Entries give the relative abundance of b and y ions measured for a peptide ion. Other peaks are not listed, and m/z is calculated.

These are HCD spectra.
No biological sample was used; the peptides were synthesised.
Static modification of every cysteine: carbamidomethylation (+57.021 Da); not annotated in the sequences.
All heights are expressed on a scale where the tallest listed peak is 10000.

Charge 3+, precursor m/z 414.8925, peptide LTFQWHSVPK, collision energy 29
147.11;1500 y1
215.14;2000 b2
244.17;10000 y2
284.17;500 y5^2
343.23;800 y3
430.27;2100 y4
441.24;800 y7^2
514.77;2600 y8^2
565.29;2200 y9^2
567.32;2500 y5
753.40;4900 y6
881.46;2000 y7
1028.53;100 y8

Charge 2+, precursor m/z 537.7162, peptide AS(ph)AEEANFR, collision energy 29
175.12;1700 y1
239.04;600 b2
322.19;1000 y2
436.23;3000 y3
507.27;7202 y4
636.31;10000 y5
765.35;6001 y6
836.39;1899 y7

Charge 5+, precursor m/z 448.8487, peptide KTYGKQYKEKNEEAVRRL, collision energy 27
132.10;2143 y1
307.71;2143 y5^2
372.23;2857 y6^2
435.23;2143 b7^2
436.75;3571 y7^2
493.77;7857 y8^2
512.28;10000 y12^3
554.97;3571 y13^3
557.82;3571 y9^2
578.33;1429 b5
597.67;1429 y14^3
616.67;9286 y15^3
622.34;5000 y10^2
671.03;2143 y16^3
686.39;2143 y11^2

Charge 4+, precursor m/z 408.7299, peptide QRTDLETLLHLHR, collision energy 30
175.12;5498 y1
251.12;1000 b4^2
281.66;6499 y4^2
285.17;500 b2
312.18;3899 y2
338.21;3899 y5^2
394.75;1400 y6^2
425.26;6602 y3
445.27;4800 y7^2
501.24;10000 b4
501.95;300 y12^3
509.79;2200 y8^2
562.32;8799 y4
566.34;300 y9^2
614.33;3301 b5
675.40;5200 y5
743.37;600 b6
788.49;1400 y6
889.54;500 y7

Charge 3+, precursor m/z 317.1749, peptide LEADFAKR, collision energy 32
175.12;6499 y1
187.63;200 y3^2
243.13;500 b2
261.16;3201 y4^2
303.21;3601 y2
318.68;1801 y5^2
354.20;900 y6^2
374.25;10000 y3
521.32;7700 y4
636.35;6001 y5
707.38;1200 y6

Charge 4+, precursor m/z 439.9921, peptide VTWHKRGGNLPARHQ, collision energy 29
147.08;1600 y1
201.12;1200 b2
284.14;400 y2
304.67;2600 y5^2
361.21;200 y6^2
369.20;300 y10^3
411.90;500 y11^3
418.23;300 y7^2
439.91;200 b12^3
440.24;5601 y3
457.59;5000 y12^3
475.25;1100 y9^2
491.94;500 b13^3
511.27;1500 y4
518.78;2000 b9^2
519.62;7002 y13^3
537.63;1200 b14^3
553.30;10000 y10^2
575.32;1000 b10^2
608.33;6201 y5
617.35;2500 y11^2
685.88;3799 y12^2
721.41;200 y6
737.41;500 b13^2
949.50;300 y9

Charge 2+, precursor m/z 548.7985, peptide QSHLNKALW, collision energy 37
205.10;10000 y1
216.10;600 b2
318.18;3501 y2
353.16;2300 b3
354.69;600 b6^2
390.21;500 b7^2
441.25;1500 y7^2
446.75;300 b8^2
466.24;1300 b4
484.77;400 y8^2
517.31;700 y4
580.28;2100 b5
631.36;1000 y5
708.38;1000 b6
779.42;1000 b7
881.50;500 y7
892.50;700 b8

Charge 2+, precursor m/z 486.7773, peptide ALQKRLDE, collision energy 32
148.06;700 y1
185.13;2100 b2
263.09;600 y2
299.20;300 b5^2
313.19;400 b3
355.74;200 b6^2
376.17;200 y3
394.72;2000 y6^2
413.25;2500 b7^2
451.26;3601 y7^2
532.27;2100 y4
597.38;500 b5
660.37;6499 y5
710.47;300 b6
788.43;10000 y6
825.49;400 b7
901.51;600 y7

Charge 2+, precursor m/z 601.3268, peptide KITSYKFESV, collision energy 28
118.09;1000 y1
205.12;3601 y2
242.19;3000 b2
343.23;1000 b3
430.27;400 b4
434.75;200 b7^2
481.23;600 y4
499.27;1801 b8^2
542.79;2000 b9^2
593.33;3201 b5
609.32;2600 y5
721.42;1200 b6
772.39;1400 y6
859.42;2000 y7
868.49;800 b7
960.47;10000 y8
997.54;1801 b8
1073.55;2800 y9
1084.57;400 b9